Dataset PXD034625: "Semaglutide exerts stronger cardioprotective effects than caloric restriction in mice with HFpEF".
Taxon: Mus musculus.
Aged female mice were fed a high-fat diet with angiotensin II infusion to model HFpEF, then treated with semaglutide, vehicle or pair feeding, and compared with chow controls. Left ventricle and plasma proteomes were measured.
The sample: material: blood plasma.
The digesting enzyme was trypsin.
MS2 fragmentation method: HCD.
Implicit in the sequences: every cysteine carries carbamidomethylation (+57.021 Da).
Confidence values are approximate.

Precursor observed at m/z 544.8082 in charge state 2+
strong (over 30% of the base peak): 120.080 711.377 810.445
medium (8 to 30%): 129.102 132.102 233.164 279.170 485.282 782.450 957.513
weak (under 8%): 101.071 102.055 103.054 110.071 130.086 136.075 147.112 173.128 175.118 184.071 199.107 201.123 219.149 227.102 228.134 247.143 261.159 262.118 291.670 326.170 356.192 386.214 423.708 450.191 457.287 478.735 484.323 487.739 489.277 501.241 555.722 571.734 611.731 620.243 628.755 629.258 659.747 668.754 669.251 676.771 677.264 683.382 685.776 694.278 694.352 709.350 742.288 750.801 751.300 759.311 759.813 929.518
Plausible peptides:
* RTQVPEVFL | very high, 99%
PTMs: none
Calculated monoisotopic mass: 1087.6026 Da
Precursor error: -0.7 ppm
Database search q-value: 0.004
Organism: Mus musculus
Termini: one end was not made by the enzyme
Ion assignments: imm F = 120.080; b6 = 711.377; b7 = 810.445; y2 = 279.170; a7 = 782.450; b4 = 485.282; y1 = 132.102; b8 = 957.513; a8 = 929.518; internal-PE = 227.102; a4 = 457.287; a6 = 683.382; internal-VPE = 326.170; imm E = 102.055; internal-VF-CO = 219.149; b3 = 386.214; internal-PE-CO = 199.107; internal-VF = 247.143; b5 2+ = 291.670; y2-H2O = 261.159; imm Q = 101.071; b6-NH3 = 694.352; b6 2+ = 356.192; internal-QV = 228.134